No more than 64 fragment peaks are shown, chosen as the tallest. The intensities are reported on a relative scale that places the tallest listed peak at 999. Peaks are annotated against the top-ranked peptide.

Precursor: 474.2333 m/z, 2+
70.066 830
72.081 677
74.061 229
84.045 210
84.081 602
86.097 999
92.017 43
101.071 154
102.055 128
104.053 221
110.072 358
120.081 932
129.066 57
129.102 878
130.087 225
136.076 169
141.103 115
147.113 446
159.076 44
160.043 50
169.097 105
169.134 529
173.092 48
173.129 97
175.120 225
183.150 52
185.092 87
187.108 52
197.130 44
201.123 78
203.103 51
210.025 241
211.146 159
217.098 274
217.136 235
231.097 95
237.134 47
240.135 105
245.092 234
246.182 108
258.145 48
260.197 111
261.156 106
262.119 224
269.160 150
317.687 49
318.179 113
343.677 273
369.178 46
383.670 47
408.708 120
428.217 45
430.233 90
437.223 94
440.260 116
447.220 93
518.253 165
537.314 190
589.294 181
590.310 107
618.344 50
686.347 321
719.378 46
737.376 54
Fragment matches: 147.113 y1 +K, 261.156 y2 +N, 318.179 y3 +G, 447.220 y4 +E, 518.253 y5 +A, 589.294 y6 +A, 686.347 y7 +P, 343.677 y7(2+), 262.119 b2 +FN, 129.102 y1-H2O, 130.087 y1-NH3, 245.092 b2-NH3, 240.135 int(PAA), 369.178 int(PAAE), 70.066 imm(P), 84.045 imm(E-H2O), 84.081 imm(K-NH3), 102.055 imm(E), 120.081 imm(F)
Matches:
#1 FNPAAEGNK | 99%
Elemental formula: C41H62N12O14
Theoretical neutral mass: 946.4508 Da
Error: +1.3 ppm
Cleavages seen: 7 of 8

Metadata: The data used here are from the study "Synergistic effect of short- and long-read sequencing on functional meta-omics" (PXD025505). Conditions of this sample: organism: human gut metagenome; material: feces; clinical group: healthy; extract: protein fraction from sequential DNA/RNA/protein extraction, in-gel tryptic digest. Proteolytic enzyme: trypsin. The mass spectrometer was Q Exactive HF.